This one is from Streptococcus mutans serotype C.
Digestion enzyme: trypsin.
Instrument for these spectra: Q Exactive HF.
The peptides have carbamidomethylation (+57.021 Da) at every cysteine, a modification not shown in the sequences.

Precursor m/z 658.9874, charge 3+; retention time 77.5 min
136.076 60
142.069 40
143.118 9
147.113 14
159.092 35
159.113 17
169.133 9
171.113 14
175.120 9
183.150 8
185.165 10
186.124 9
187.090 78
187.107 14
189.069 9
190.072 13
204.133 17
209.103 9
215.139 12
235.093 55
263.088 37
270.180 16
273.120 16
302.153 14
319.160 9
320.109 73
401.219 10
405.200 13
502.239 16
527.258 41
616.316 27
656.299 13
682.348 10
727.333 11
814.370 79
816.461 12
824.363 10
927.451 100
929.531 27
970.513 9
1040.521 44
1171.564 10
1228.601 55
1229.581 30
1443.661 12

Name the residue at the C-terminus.
The residue is lysine (K).

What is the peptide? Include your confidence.
MMGLVSQGMILSAEHADGK
Confidence: near certain

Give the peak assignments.
143.118 = internal-GL-CO, 147.113 = y1, 171.113 = internal-GL, 186.124 = y2-H2O, 187.090 = y4-NH3 2+, 187.107 = y2-NH3, 189.069 = internal-MG, 204.133 = y2, 209.103 = internal-HA, 235.093 = a2, 263.088 = b2, 270.180 = internal-GLV, 273.120 = internal-SQG, 302.153 = internal-MGL, 319.160 = y3, 320.109 = b3, 401.219 = internal-MGLV, 527.258 = y5, 656.299 = y6, 727.333 = y7, 814.370 = y8, 927.451 = y9, 1040.521 = y10, 1171.564 = y11, 1228.601 = y12, 1443.661 = y14

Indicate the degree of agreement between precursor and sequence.
Calculation gives m/z 658.9864, hence an error of +1.6 ppm.

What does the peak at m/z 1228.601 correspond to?
m/z 1228.601: y12, the last 12 residues (GMILSAEHADGK), charge 1+.